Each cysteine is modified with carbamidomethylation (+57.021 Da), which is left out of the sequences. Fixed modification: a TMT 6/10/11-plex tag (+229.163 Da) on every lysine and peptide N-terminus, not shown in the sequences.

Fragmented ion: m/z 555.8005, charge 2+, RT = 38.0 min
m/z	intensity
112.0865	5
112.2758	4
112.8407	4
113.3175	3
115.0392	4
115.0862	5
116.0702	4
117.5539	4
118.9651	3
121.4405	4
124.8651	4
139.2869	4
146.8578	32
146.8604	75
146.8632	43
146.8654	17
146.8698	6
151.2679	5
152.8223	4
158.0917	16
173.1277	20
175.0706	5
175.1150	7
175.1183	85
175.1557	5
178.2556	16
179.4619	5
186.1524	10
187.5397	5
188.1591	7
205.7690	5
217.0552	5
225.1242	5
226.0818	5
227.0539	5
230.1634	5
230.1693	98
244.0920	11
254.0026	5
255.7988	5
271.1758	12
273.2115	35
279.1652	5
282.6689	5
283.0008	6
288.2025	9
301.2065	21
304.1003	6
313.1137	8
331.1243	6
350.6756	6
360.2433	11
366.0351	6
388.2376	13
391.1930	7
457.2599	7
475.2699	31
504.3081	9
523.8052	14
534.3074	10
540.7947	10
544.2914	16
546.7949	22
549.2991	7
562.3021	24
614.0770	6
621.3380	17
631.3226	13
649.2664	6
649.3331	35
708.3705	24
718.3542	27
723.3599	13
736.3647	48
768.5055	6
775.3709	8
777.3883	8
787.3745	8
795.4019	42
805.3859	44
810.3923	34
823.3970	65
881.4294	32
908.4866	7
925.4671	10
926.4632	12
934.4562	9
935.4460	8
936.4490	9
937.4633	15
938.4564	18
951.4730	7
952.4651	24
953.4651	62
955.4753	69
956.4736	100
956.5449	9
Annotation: y1 +R (175.1183), y2 +I (288.2025), y5 +SSS (549.2991), y7 +SS (723.3599), y8 +S (810.3923), b1 +A (301.2065), b2 +S (388.2376), b3 +S (475.2699), b4 +S (562.3021), b5 +S (649.3331), b6 +S (736.3647), b7 +S (823.3970), y1-NH3 (158.0917), y2-NH3 (271.1758), b3-H2O (457.2599), b4-H2O (544.2914), b5-H2O (631.3226), b6-H2O (718.3542), b7-H2O (805.3859), a1 (273.2115), a2 (360.2433), a4 (534.3074), a5 (621.3380), a6 (708.3705), a7 (795.4019), prec-H2O^2+ (546.7949), imm. R-NH3 (112.0865), intact tag (230.1693)
Rank 1: ASSSSSSIR
Estimated confidence: 99%
Molecular formula: C41[13C]4H80N13[15N]O18; Error: -1.4 ppm; Cleavages seen: 8 of 8; Protein match: Pro-interleukin-16 (IL16, Q14005); Residues: 832-840; Residues the ladder does not order: none

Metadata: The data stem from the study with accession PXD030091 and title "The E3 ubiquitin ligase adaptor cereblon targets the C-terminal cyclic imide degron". Species in the dataset: Homo sapiens and Bos taurus. Sample conditions: strain: MM.1S; material: cells. The enzyme used for digestion was trypsin. Fragmentation by HCD; spectra measured on Orbitrap Fusion Lumos.